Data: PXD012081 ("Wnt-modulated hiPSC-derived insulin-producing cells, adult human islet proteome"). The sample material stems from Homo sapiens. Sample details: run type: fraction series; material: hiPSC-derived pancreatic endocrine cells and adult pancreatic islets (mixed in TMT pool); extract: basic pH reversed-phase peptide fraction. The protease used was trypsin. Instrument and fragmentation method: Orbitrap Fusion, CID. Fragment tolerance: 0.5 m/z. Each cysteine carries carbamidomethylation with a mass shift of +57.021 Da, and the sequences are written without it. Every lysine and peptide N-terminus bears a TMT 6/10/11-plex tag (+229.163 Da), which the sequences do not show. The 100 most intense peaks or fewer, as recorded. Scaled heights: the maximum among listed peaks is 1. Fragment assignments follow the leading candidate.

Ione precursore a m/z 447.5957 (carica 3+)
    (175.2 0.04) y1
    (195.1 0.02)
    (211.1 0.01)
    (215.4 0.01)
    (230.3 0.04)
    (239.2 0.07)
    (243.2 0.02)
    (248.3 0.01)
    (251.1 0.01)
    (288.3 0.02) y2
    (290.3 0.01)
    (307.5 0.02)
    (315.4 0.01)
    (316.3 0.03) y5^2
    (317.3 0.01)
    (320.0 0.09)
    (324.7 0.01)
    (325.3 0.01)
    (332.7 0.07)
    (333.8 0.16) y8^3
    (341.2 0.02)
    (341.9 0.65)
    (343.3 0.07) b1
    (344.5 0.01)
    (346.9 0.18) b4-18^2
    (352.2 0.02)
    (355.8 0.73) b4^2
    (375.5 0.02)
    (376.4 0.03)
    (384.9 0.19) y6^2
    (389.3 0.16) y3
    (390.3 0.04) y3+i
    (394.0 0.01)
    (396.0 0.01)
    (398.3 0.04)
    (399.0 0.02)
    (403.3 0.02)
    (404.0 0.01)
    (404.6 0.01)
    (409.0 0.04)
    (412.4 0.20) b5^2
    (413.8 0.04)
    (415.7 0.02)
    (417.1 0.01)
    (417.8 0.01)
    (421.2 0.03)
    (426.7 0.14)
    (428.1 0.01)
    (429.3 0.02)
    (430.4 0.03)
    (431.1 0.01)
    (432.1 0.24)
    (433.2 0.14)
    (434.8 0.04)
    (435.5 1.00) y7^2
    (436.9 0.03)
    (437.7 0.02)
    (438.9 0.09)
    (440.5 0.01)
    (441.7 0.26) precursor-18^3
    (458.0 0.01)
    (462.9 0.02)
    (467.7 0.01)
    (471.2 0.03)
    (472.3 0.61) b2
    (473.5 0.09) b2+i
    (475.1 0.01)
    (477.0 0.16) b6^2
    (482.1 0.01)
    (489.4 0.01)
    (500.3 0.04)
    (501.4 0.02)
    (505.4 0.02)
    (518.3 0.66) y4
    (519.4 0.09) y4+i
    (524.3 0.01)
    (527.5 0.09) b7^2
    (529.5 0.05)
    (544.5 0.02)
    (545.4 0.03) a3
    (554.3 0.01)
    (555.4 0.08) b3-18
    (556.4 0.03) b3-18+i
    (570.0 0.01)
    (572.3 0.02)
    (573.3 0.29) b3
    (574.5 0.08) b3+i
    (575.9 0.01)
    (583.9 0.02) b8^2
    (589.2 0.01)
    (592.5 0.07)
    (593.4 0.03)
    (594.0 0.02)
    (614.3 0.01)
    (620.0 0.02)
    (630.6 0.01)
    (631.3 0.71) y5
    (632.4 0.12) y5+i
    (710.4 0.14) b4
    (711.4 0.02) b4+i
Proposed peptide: LETHLETIR - near certain
Modified residues: only the fixed ones; Chemical formula: C56[13C]4H102N15[15N]O18; Theoretical neutral mass: 1339.7663 Da; Backbone bonds with an ion: 8 of 8; Protein: HAUS augmin-like complex subunit 2 (HAUS2, Q9NVX0); Observed mass: 1339.765 Da